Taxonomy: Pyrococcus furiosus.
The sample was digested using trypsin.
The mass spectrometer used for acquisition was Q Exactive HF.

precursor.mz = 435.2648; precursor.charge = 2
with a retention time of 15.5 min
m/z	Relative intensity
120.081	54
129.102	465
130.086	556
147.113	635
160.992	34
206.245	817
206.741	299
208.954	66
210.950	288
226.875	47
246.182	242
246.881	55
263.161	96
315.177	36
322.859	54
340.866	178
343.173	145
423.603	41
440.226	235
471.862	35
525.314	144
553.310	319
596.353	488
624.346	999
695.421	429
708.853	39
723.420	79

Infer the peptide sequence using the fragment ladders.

The neutral mass calculated from the precursor m/z 435.2648 and charge 2+ is 868.515 Da.

From a start of one proton (1.007), the b ions read from the N-terminal end:
b 343.173: +342.166 = possibly R + W
b 440.226: +97.053 = P
b 553.310: +113.084 = L/I
b 624.346: +71.036 = A
b 723.420: +99.074 = V
MH+ - H2O - last b ion: 128.09 = K

That gives {342.166}PLAVK; these steps do not settle the rest. L = Leu or Ile.

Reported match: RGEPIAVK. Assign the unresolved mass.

342.166: RGE, 342.165 by calculation
The peptide's calculated mass is 868.513 Da.

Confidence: firm
Fragment matches: 129.102 (y1-H2O) | 130.086 (y1-NH3) | 147.113 (y1) | 246.182 (y2) | 315.177 (a3) | 343.173 (b3) | 440.226 (b4) | 525.314 (a5) | 553.310 (b5) | 596.353 (a6) | 624.346 (b6) | 695.421 (a7) | 723.420 (b7)